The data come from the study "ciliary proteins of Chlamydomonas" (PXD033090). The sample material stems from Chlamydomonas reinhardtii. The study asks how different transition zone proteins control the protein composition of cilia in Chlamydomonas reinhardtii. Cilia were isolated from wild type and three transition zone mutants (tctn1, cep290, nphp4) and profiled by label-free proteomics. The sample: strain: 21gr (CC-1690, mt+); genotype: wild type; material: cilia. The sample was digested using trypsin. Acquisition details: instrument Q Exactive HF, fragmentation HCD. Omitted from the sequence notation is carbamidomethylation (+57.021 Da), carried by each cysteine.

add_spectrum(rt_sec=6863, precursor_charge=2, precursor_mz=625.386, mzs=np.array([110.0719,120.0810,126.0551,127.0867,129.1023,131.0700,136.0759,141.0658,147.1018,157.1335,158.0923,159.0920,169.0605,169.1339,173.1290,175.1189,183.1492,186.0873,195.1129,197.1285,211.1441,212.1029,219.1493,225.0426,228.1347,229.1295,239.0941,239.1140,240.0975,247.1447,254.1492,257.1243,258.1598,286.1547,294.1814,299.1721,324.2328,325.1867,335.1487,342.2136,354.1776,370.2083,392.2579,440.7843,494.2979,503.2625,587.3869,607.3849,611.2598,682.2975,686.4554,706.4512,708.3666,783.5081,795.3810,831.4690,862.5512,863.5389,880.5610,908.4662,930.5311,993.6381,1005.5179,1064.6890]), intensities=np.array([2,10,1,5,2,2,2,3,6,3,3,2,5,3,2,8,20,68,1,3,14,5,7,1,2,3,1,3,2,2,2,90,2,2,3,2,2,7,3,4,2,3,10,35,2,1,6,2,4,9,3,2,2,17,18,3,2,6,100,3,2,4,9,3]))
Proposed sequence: ANALPPVSLLVR (confidence 0.99)
Modified residues: none; Backbone bonds with an ion: 7 of 11; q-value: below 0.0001; Protein match: Uncharacterized protein (CHLRE_12g522150v5, A0A2K3D452); Precursor neutral mass: 1248.757 Da; Residues whose order the peaks leave open: A1-N2, S8-V11
Peak labels: 158.09 -> a2 | 169.06 -> b2-17 | 169.13 -> PV-28 internal | 175.12 -> y1 | 183.15 -> LP-28 internal | 186.09 -> b2 | 195.11 -> PP internal | 197.13 -> PV internal | 211.14 -> LP internal | 229.13 -> a3 | 239.11 -> b3-18 | 240.10 -> b3-17 | 257.12 -> b3 | 294.18 -> PPV internal | 299.17 -> NAL internal | 342.21 -> a4 | 370.21 -> b4 | 392.26 -> y7^2 | 440.78 -> y8^2 | 494.30 -> PPVSL internal | 587.39 -> y5 | 607.38 -> PPVSLL internal | 686.46 -> y6 | 783.51 -> y7 | 862.55 -> y8-18 | 863.54 -> y8-17 | 880.56 -> y8 | 993.64 -> y9 | 1064.69 -> y10